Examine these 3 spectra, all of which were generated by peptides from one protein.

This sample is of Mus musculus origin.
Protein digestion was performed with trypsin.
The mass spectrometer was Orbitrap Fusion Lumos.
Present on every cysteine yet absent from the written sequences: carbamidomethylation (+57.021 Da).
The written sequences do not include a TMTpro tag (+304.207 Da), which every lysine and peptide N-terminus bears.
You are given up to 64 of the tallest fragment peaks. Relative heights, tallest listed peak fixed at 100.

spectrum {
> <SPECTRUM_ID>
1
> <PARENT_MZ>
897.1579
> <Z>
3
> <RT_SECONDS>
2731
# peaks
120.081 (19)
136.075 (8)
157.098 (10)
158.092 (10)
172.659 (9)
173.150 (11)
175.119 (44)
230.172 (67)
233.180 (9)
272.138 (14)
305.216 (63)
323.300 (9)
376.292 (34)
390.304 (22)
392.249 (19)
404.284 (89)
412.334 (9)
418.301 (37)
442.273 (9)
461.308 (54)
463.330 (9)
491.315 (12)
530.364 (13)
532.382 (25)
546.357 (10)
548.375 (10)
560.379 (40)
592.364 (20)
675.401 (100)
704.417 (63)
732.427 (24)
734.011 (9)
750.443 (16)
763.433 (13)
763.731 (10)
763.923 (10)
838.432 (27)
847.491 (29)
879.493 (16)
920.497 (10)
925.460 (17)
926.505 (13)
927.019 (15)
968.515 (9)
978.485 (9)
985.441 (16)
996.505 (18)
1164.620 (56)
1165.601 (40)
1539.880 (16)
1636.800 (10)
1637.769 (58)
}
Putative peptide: SVTMDSAPKPFTDVSIVMR
Match probability: 99%
Explained peaks:
  175.119 y1
  704.417 y6
  920.497 y8
  1164.620 y10
  847.491 y12++
  926.505 y14++
  392.249 b1
  491.315 b2
  592.364 b3
  838.432 b5
  925.460 b6
  996.505 b7
  763.433 b9++
  158.092 y1-NH3
  978.485 b7-H2O
  927.019 b12-H2O++
  120.081 immonium F
  305.216 whole tag

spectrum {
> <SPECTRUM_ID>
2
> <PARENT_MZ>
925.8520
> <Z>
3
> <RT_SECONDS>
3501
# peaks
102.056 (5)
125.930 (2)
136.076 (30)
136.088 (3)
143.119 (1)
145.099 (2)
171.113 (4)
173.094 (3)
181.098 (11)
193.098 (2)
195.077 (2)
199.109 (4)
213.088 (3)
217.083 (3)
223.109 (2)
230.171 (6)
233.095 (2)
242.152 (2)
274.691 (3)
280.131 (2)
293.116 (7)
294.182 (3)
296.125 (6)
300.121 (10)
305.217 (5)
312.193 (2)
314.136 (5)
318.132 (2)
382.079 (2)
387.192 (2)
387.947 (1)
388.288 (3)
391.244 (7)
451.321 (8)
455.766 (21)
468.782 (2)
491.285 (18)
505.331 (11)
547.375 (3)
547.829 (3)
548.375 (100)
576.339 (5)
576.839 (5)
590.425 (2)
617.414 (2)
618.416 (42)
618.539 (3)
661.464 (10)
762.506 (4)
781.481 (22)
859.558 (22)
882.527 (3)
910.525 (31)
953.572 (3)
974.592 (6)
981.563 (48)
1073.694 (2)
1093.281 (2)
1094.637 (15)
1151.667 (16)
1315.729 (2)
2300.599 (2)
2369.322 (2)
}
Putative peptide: SLLYEAIGYSETAVDPTLPK
Match probability: 99%
Explained peaks:
  451.321 y1
  548.375 y2
  274.691 y2++
  661.464 y3
  762.506 y4
  859.558 y5
  974.592 y6
  505.331 b2
  618.416 b3
  781.481 b4
  910.525 b5
  981.563 b6
  1094.637 b7
  1151.667 b8
  590.425 a3
  882.527 a5
  953.572 a6
  143.119 int IG-CO
  145.099 int TA-CO
  171.113 int IG
  173.094 int TA
  181.098 int PT-H2O
  199.109 int PT
  213.088 int DP
  217.083 int SE
  242.152 int AIG
  293.116 int YE
  294.182 int PTL-H2O
  296.125 int DPT-H2O
  300.121 int SET-H2O
  312.193 int PTL
  314.136 int DPT
  318.132 int SET
  387.192 int TAVD
  102.056 immonium E
  136.076 immonium Y
  305.217 whole tag

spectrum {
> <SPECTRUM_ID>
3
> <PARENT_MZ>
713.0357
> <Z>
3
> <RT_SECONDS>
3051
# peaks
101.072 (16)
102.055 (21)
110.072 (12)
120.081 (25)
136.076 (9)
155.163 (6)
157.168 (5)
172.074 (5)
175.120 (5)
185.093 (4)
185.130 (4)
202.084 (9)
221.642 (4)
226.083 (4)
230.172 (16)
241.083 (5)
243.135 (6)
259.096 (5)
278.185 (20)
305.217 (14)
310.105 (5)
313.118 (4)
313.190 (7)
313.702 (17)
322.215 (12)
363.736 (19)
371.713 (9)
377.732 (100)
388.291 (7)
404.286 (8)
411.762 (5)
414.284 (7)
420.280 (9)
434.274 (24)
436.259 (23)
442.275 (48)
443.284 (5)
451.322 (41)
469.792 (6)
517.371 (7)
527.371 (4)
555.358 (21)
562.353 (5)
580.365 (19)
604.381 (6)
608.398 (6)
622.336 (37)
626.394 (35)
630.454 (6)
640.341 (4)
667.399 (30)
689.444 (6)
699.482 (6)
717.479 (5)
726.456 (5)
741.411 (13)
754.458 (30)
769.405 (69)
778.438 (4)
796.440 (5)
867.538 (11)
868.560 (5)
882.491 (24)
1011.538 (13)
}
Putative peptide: MWFLEESNESEK
Match probability: 99%
Explained peaks:
  451.322 y1
  580.365 y2
  667.399 y3
  796.440 y4
  436.259 b1
  622.336 b2
  769.405 b3
  882.491 b4
  1011.538 b5
  562.353 y2-H2O
  741.411 a3
  102.055 immonium E
  120.081 immonium F
  305.217 whole tag

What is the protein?
Intermembrane lipid transfer protein VPS13A (Vps13a, Q5H8C4).